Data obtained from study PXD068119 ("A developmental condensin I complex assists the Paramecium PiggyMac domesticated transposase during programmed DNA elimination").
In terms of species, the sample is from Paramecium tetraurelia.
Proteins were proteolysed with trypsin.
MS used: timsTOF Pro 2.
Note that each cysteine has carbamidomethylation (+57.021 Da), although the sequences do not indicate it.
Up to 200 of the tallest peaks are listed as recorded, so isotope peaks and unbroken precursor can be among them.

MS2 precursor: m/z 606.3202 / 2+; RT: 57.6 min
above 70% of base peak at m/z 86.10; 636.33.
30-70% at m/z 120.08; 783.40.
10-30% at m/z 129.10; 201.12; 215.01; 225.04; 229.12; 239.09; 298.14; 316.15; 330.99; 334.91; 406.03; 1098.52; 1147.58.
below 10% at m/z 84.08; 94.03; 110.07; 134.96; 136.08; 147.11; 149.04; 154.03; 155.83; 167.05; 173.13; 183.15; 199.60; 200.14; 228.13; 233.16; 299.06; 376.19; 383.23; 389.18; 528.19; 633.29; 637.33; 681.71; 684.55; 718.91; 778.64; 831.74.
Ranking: {"LDSLFPGYATK": "confident, 98%"}
Formula: C57H86N12O17
Monoisotopic mass: 1210.6234 Da
Mass error: +2.0 ppm
Protein: Fungal lipase-type domain-containing protein (GSPATT00021619001, A0DZI5)
Taxon: Paramecium tetraurelia
Peaks accounted for: 147.11 -> y1+ | 636.33 -> y6+ | 783.40 -> y7+ | 229.12 -> b2+ | 316.15 -> b3+ | 129.10 -> y1-H2O+ | 298.14 -> b3-H2O+ | 201.12 -> a2+ | 389.18 -> PGYA internal | 84.08 -> imm(K-NH3) | 86.10 -> imm(L/I) | 120.08 -> imm(F) | 136.08 -> imm(Y) | 637.33 -> y6+ isotope